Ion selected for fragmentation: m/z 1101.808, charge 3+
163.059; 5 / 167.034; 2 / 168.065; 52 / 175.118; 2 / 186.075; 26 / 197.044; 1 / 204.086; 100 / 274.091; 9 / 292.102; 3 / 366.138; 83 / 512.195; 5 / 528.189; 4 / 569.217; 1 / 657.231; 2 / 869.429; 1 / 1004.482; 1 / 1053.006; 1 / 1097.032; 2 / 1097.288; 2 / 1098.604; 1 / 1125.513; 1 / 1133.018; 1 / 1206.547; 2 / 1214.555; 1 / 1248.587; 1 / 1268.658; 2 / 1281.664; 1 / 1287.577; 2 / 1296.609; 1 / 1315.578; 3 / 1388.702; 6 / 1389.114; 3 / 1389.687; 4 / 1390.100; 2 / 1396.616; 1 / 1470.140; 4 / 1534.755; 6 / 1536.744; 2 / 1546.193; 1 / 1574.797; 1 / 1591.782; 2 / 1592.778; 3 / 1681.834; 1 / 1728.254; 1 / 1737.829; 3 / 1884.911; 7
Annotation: 168.065 is HexNAc-2H2O oxonium; 175.118 is y(1); 186.075 is HexNAc-H2O oxonium; 204.086 is HexNAc oxonium; 366.138 is HexHexNAc oxonium; 512.195 is HexHexNAcFuc oxonium; 528.189 is Hex2HexNAc oxonium; 869.429 is Y2+Fuc++; 1098.604 is y(9); 1388.702 is Y1; 1534.755 is Y1+Fuc; 1591.782 is Y2; 1592.778 is Y2 isotope; 1737.829 is Y2+Fuc
Likeliest peptide: SYNVTSVLFR carrying about 2118 Da of N-glycan of unsettled composition
Certainty: fairly high

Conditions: Proteins were proteolysed with trypsin. Fragmentation by HCD.